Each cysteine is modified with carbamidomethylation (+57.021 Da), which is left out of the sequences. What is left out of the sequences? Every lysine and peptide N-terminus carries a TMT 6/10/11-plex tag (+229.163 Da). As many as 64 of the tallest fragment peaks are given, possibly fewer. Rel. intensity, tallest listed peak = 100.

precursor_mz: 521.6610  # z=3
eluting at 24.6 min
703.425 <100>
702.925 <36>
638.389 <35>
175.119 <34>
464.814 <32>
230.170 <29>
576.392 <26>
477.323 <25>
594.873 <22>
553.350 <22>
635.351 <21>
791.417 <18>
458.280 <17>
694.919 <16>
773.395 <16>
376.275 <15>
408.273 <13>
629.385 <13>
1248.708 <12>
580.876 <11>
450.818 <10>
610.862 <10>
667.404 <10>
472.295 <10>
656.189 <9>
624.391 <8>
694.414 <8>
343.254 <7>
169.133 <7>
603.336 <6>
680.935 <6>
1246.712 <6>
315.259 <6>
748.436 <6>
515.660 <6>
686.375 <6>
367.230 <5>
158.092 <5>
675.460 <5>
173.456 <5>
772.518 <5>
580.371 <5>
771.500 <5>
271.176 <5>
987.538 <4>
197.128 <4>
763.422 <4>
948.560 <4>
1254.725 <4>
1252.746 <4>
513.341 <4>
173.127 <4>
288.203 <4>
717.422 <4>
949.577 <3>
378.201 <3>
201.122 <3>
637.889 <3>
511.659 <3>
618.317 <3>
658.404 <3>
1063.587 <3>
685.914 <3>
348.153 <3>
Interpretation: IDKLPYSIR (high)
Mods: only the fixed ones | Calculated mass: 1561.9598 Da | Intensity explained: 39% | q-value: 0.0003 | Protein match: Aconitate hydratase 1 (ACO1, Q42560) | Protein positions: 36-44 | Taxon: Arabidopsis thaliana | Observed mass: 1561.961 Da | Stretches of unproven order: none
Interpreted peaks: {"y1": 175.119, "y2": 288.203, "y5": 635.351, "y6": 748.436, "y7++": 553.350, "y8++": 610.862, "b1": 343.254, "b2": 458.280, "b3++": 408.273, "b4++": 464.814, "b5++": 513.341, "b6++": 594.873, "b7++": 638.389, "y1-NH3": 158.092, "y2-NH3": 271.176, "b7-H2O++": 629.385, "a1": 315.259, "precursor-H2O+++": 515.660, "internal PYS": 348.153, "whole tag": 230.170}

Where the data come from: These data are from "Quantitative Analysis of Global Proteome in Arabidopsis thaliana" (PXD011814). The origin of the sample is Arabidopsis thaliana. Experimental condition: material: seedling. Peptides were produced with trypsin as the protease. Setup: Q Exactive, HCD.